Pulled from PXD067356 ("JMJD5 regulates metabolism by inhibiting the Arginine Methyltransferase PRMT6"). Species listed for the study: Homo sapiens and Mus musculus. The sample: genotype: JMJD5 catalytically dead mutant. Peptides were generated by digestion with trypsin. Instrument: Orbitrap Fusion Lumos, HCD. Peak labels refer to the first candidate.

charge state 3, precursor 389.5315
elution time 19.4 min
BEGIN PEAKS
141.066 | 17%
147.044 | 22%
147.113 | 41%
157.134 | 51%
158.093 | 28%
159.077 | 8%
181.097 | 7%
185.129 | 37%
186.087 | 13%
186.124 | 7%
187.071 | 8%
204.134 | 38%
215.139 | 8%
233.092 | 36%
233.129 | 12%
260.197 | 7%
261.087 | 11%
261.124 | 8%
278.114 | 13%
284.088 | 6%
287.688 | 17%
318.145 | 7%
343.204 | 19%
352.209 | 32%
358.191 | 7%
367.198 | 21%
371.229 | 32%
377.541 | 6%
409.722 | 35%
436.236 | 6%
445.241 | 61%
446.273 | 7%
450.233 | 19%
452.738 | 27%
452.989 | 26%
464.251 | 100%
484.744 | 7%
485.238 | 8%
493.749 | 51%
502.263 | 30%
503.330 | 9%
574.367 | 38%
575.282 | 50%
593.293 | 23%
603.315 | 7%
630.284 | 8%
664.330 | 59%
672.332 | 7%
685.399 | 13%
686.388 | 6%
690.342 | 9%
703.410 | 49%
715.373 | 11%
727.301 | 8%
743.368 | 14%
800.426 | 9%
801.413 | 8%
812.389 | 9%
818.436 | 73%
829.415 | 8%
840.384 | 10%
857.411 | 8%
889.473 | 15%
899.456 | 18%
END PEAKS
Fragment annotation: 147.11 is y1, 260.20 is y2, 261.09 is b2-NH3, 278.11 is b2, 287.69 is y5²⁺, 343.20 is y6-H2O²⁺, 352.21 is y6²⁺, 409.72 is y7²⁺, 436.24 is y8-H2O²⁺, 445.24 is y8²⁺, 493.75 is y9-NH3²⁺, 502.26 is y9²⁺, 503.33 is y4, 574.37 is y5, 685.40 is y6-H2O, 686.39 is y6-NH3, 703.41 is y6, 800.43 is y7-H2O, 801.41 is y7-NH3, 818.44 is y7, 889.47 is y8
Top hit: YNADEARSLK (prob. 99%)
Modifications: none | Bond coverage: 8 of 9 | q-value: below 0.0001 | Observed mass: 1165.573 Da